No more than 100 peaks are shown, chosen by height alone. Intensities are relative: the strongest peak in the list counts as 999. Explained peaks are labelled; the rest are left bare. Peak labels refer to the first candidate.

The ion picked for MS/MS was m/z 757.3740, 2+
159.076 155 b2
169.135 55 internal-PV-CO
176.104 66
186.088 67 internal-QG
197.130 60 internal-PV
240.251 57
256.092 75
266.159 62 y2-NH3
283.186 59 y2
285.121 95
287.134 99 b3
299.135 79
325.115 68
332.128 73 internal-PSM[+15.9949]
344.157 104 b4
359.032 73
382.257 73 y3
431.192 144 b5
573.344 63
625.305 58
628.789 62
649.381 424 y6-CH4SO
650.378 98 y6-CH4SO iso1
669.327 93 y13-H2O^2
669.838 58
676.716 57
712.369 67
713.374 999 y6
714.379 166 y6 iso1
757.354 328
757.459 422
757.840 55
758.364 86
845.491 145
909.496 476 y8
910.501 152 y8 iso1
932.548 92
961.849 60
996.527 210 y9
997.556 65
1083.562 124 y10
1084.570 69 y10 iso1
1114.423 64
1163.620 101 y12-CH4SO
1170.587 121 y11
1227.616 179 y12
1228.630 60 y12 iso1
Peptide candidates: {"SAQGSSSPVPSM[+15.9949]VQK[+8.0142]": 0.98}
Elemental formula: C55[13C]6H104N16[15N]2O24S
Calculated mass: 1512.7334 Da
Error: +0.1 ppm
Intensity explained: 66%
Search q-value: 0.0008
Protein: Nuclear pore complex protein Nup214 (NUP214, P35658)
Order not shown by the fragments: S1-A2, P8-V9, P10-M12, Q14-K15

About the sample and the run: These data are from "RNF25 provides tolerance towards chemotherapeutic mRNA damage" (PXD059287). The biological material was derived from Homo sapiens. Recorded for this sample: strain: HAP1; material: cells; dose: 5 µM; time: 4 hours; extract: diGly (ubiquitin remnant) peptide enrichment. Digested with trypsin. Peptides were fragmented with HCD and the spectra were recorded on Q Exactive Plus.